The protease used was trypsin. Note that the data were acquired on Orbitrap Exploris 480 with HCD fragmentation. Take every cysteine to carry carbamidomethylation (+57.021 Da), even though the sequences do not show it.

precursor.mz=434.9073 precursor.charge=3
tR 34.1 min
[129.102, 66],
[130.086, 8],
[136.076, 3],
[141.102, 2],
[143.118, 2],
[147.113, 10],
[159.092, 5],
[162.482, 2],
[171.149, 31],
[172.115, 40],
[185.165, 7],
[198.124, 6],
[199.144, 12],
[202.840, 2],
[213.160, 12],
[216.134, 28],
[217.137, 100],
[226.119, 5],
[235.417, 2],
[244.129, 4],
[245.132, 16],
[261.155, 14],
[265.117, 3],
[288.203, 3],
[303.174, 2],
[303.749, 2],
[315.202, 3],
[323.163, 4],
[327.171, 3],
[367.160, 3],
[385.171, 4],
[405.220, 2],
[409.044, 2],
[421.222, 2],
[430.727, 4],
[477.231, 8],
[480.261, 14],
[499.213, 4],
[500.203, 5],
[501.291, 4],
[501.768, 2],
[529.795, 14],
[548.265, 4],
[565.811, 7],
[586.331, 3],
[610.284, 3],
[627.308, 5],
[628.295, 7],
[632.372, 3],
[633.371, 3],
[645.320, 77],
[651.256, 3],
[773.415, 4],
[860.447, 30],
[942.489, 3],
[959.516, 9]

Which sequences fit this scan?
MIVVSKPASENK
Reliability: 0.99

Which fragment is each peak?
129.10 y1-H2O
130.09 y1-NH3
147.11 y1
171.15 internal VV-CO
185.17 internal IV-CO
198.12 internal SK-H2O
199.14 internal VV
213.16 internal IV
216.13 internal SK
217.14 a2
244.13 y2-NH3
245.13 b2
261.16 y2
315.20 internal VSK
323.16 y6++
385.17 internal PASE
430.73 y8++
477.23 y4
480.26 y9++
499.21 internal PASEN
529.80 y10++
548.27 y5
627.31 y6-H2O
628.30 y6-NH3
645.32 y6
773.42 y7
860.45 y8
942.49 y9-NH3
959.52 y9

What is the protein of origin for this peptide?
BRCA2-interacting transcriptional repressor EMSY (LOC113493186, A0A7E5VEX5), residues 478 to 489.

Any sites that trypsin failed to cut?
Missed sites: 0.